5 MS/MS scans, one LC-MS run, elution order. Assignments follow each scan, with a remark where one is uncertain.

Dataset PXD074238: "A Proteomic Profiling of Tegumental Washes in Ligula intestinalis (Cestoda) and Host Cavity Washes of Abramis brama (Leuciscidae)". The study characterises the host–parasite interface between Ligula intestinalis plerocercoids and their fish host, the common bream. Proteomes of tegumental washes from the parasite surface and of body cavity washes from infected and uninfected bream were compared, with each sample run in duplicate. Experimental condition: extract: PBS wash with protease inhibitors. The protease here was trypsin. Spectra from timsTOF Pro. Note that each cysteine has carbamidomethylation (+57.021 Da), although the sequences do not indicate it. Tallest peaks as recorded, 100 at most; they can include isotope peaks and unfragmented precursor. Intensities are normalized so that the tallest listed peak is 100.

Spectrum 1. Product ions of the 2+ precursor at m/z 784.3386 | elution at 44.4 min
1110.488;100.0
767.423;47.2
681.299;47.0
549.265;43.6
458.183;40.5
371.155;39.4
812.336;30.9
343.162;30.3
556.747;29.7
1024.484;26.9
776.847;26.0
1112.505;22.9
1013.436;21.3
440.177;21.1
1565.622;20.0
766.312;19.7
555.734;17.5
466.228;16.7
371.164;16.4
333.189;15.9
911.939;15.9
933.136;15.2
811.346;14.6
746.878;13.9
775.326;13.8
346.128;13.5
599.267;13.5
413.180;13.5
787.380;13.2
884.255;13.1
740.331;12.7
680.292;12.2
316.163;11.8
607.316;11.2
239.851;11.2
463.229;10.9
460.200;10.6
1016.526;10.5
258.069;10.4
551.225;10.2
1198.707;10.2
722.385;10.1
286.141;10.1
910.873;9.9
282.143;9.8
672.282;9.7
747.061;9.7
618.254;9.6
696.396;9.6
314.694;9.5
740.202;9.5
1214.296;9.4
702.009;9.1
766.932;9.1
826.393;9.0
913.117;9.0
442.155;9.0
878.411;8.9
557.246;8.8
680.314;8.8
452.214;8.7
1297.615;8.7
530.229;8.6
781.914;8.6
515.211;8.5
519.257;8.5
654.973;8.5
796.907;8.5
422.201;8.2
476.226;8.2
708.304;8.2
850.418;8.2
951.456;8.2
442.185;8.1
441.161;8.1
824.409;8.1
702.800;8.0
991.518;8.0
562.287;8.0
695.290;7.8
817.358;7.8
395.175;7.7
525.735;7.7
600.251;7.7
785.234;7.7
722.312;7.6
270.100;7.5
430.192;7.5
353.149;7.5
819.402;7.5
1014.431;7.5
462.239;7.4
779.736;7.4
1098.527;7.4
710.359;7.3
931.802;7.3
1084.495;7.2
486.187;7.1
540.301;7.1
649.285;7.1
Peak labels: 333.19 y3 | 462.24 y4 | 549.27 y5 | 680.31 y6 | 811.35 y7 | 1013.44 y9 | 1110.49 y10 | 599.27 y11²⁺ | 258.07 b2 | 371.16 b3 | 458.18 b4 | 316.16 y3-NH3 | 353.15 b3-H2O | 440.18 b4-H2O | 441.16 b4-NH3 | 343.16 a3 | 430.19 a4 | 775.33 precursor-H2O²⁺ | 286.14 internal SPT | 1014.43 y9 13C
Peptide matches:
1. (fo)-NDLSPTTMMSEGTR, probability 80%

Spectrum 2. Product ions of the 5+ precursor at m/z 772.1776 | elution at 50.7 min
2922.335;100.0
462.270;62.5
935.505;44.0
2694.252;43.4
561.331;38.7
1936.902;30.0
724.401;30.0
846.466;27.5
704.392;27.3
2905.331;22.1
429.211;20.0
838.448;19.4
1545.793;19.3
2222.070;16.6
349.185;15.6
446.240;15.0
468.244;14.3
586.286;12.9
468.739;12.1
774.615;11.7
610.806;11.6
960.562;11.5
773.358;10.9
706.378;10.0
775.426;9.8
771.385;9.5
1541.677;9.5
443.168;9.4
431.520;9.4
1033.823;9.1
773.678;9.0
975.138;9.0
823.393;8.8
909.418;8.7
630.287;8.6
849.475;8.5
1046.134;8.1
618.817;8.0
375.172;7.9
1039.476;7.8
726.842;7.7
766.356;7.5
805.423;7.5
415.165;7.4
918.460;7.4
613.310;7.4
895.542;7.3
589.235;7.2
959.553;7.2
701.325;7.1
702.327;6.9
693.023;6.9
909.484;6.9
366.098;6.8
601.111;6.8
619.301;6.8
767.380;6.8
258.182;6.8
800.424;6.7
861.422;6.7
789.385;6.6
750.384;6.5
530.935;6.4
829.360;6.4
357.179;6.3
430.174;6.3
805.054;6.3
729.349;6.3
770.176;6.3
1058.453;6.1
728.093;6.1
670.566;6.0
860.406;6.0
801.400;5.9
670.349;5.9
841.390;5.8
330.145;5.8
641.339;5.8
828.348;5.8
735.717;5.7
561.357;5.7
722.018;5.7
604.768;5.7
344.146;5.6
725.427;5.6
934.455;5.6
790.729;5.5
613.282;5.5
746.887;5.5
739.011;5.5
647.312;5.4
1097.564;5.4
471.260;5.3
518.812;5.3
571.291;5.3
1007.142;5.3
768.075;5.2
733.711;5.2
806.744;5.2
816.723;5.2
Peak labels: 349.19 y3 | 462.27 y4 | 561.33 y5 | 724.40 y6 | 838.45 y7 | 935.51 y8 | 468.24 y8²⁺ | 415.17 b4 | 706.38 y6-H2O | 918.46 y8-NH3 | 1545.79 b14-H2O | 344.15 internal DDL | 357.18 internal ENL | 430.17 internal NWE | 446.24 internal GYKP
Peptide matches:
1. HGGYKPTDKHLTDLNWENLKGGDDLDPNYVLSSR picked at isotope +2, probability 30%
2. HGGYKPTDKHLTDLNWEN(deam)LKGGDDLDPNYVLSSR picked at isotope +1, probability 15%
3. HGGYKPTDKHLTDLN(deam)WENLKGGDDLDPNYVLSSR picked at isotope +1, probability 15%

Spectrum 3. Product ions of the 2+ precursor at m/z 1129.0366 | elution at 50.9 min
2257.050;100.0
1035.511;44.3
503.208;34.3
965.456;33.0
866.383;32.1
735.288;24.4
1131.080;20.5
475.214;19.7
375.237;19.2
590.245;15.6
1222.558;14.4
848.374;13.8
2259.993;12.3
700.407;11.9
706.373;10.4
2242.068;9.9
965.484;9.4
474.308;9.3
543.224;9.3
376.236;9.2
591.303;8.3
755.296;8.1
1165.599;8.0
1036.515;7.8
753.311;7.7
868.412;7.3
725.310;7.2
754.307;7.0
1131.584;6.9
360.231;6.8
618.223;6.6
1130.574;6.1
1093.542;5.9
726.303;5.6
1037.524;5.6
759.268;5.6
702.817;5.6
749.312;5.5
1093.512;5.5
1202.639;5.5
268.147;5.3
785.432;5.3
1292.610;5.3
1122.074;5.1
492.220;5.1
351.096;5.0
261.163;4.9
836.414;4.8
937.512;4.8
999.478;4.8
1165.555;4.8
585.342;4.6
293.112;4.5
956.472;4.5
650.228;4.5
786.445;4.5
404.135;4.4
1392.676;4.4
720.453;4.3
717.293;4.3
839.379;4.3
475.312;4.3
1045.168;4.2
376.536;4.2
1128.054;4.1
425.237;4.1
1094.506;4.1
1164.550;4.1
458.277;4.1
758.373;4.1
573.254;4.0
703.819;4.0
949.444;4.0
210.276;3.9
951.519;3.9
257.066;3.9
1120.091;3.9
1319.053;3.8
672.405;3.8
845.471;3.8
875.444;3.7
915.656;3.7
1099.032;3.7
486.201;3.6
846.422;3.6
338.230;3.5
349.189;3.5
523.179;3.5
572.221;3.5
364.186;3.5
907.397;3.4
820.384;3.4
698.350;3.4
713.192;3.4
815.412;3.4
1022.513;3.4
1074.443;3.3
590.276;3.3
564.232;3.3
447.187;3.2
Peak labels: 1035.51 y9 | 1164.55 y10 | 1292.61 y11 | 999.48 y18²⁺ | 404.14 b5 | 503.21 b6 | 590.25 b7 | 753.31 b8 | 866.38 b9 | 965.46 b10 | 1093.51 b11 | 1222.56 b12 | 572.22 b7-H2O | 735.29 b8-H2O | 848.37 b9-H2O | 475.21 a6 | 725.31 a8 | 2257.05 precursor | 364.19 internal SYI | 754.31 b8 13C | 1036.52 y9 13C | 1037.52 y9 13C2 | 1094.51 b11 13C | 1165.56 y10 13C
Peptide matches:
1. DGSSGVSYIVQEPGDYEVSIK(fo), probability 40%

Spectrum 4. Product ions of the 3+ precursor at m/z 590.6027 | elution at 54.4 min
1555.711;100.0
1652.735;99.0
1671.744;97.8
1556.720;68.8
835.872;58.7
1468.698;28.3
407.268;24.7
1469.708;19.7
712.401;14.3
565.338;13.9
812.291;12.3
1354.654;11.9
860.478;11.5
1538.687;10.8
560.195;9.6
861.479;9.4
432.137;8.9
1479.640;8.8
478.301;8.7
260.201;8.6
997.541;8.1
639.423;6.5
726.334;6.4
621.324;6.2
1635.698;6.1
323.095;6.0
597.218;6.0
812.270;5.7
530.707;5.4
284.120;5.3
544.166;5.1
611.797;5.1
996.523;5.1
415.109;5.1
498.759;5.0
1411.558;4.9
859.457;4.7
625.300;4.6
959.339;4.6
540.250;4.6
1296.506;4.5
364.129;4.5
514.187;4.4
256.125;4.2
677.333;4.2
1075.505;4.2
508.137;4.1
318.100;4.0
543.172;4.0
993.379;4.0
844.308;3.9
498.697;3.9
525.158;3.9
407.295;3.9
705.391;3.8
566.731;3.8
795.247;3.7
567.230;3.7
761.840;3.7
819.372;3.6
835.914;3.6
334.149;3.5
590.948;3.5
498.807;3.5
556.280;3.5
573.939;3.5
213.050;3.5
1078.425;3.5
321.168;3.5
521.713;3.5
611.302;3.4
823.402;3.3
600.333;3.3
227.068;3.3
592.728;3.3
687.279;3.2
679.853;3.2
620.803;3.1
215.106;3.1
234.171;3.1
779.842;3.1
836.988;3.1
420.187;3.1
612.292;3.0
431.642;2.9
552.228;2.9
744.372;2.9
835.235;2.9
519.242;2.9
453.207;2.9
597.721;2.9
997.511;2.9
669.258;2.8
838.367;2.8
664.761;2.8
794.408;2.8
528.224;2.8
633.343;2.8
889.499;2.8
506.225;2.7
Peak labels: 260.20 y2 | 407.27 y3 | 478.30 y4 | 565.34 y5 | 712.40 y6 | 859.46 y7 | 996.52 y8 | 498.76 y8²⁺ | 556.28 y9²⁺ | 677.33 y11²⁺ | 1468.70 y12 | 1555.71 y13 | 519.24 y13³⁺ | 835.87 y14²⁺ | 215.11 b2 | 611.30 y10-H2O²⁺ | 611.80 y10-NH3²⁺ | 726.33 y12-NH3²⁺ | 1538.69 y13-NH3 | 1652.74 y14-H2O | 284.12 b3-H2O | 514.19 b5-NH3 | 432.14 internal DSDN | 1469.71 y12 13C | 1556.72 y13 13C
Peptide matches:
1. VDSDNQDHFFSAFLK, probability 99%

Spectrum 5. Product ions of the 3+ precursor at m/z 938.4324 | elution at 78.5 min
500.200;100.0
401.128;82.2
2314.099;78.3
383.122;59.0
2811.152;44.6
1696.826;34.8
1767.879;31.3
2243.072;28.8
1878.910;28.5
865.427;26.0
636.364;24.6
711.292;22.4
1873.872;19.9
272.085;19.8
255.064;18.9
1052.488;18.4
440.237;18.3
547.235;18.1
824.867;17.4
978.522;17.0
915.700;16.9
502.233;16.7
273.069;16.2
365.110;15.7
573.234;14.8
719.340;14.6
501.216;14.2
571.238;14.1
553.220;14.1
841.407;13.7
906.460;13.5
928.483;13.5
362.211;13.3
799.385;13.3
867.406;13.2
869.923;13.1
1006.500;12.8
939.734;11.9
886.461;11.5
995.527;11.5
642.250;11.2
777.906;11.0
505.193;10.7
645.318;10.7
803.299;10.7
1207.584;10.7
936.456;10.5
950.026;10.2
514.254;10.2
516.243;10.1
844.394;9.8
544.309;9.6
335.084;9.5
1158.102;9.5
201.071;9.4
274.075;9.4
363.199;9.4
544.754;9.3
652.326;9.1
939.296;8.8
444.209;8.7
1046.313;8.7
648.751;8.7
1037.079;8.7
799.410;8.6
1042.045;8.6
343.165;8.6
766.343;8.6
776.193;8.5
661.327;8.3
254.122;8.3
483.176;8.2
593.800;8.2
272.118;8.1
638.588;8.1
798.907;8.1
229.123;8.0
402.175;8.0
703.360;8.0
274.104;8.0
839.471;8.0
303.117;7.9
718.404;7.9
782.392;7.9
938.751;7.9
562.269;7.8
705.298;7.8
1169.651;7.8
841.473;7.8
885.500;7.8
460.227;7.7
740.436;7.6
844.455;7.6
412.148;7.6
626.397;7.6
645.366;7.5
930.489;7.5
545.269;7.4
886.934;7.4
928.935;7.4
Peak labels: 440.24 y3 | 636.36 y5 | 865.43 y8 | 978.52 y9 | 1696.83 y15 | 1767.88 y16 | 1006.50 y18²⁺ | 2243.07 y20 | 2314.10 y21 | 273.07 b2 | 401.13 b3 | 500.20 b4 | 571.24 b5 | 255.06 b2-H2O | 383.12 b3-H2O | 483.18 b4-NH3 | 553.22 b5-H2O
Peptide matches:
1. (fo)-DEQVACAMLATQLDNFLGGDPVQHR, probability 35%